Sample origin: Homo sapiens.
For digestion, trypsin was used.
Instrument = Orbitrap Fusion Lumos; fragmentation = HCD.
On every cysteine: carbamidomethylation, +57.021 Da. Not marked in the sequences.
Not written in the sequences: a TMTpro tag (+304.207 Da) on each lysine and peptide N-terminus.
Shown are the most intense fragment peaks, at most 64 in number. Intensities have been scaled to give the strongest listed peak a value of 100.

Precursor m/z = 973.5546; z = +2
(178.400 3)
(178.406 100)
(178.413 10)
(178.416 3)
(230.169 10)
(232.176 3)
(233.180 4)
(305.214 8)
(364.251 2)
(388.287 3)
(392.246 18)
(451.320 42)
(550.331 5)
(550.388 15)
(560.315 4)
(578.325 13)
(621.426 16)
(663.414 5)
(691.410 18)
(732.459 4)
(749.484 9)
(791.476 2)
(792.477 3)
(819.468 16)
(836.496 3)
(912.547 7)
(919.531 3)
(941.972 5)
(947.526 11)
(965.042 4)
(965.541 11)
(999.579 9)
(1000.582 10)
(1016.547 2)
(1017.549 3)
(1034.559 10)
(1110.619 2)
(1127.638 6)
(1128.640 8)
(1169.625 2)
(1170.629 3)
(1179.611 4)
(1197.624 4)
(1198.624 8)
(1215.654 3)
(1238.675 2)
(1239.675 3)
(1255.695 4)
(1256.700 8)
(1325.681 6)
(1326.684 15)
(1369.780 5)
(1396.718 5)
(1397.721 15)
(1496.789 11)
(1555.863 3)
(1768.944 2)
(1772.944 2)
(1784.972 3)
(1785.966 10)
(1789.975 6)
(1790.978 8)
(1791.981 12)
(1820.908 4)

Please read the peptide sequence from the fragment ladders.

The neutral mass of the precursor (m/z 973.5546, 2+) is 1945.095 Da.

Stepping through the y ions from the C-terminus, beginning from water plus a proton (19.018):
y1 451.320: +432.302 = K(+304.21)
y2 550.388: +99.068 = V
y3 621.426: +71.038 = A
y4 749.484: +128.058 = Q
y5 912.547: +163.063 = Y
y6 999.579: +87.032 = S
y7 1127.638: +128.059 = Q
y8 1255.695: +128.057 = Q
What remains between the final y ion and the whole peptide (MH+)? 690.41 = a gap, left open

b series, N-terminal residue first, counted from a proton (1.007):
b1 392.246: +391.239 = S with the terminal +304.21
b2 578.325: +186.079 = W
b3 691.410: +113.085 = L/I
b4 819.468: +128.058 = Q
b5 947.526: +128.058 = Q
b6 1034.559: +87.033 = S
b7 1197.624: +163.065 = Y
b8 1325.681: +128.057 = Q
b9 1396.718: +71.037 = A
From the final b ion to the whole peptide (MH+ minus water): 531.37 = a mass that would fit K(+304.21) + V

The matched peptide reads SWLQQSYQAVK and has a calculated mass of 1945.092 Da. The ladders do not distinguish L from I.

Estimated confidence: near certain
Ions assigned: y1 at 451.320; y2 at 550.388; y3 at 621.426; y4 at 749.484; y5 at 912.547; y6 at 999.579; y7 at 1127.638; y8 at 1255.695; b1 at 392.246; b2 at 578.325; b3 at 691.410; b4 at 819.468; b5 at 947.526; b6 at 1034.559; b7 at 1197.624; b8 at 1325.681; b9 at 1396.718; y4-NH3 at 732.459; y7-NH3 at 1110.619; y8-NH3 at 1238.675; b2-H2O at 560.315; b6-H2O at 1016.547; b7-H2O at 1179.611; a1 at 364.251; a2 at 550.331; a3 at 663.414; a4 at 791.476; a5 at 919.531; a7 at 1169.625; precursor-NH3(2+) at 965.042; tag ion at 305.214; y6 isotope at 1000.582; y7 isotope at 1128.640; y8-NH3 isotope at 1239.675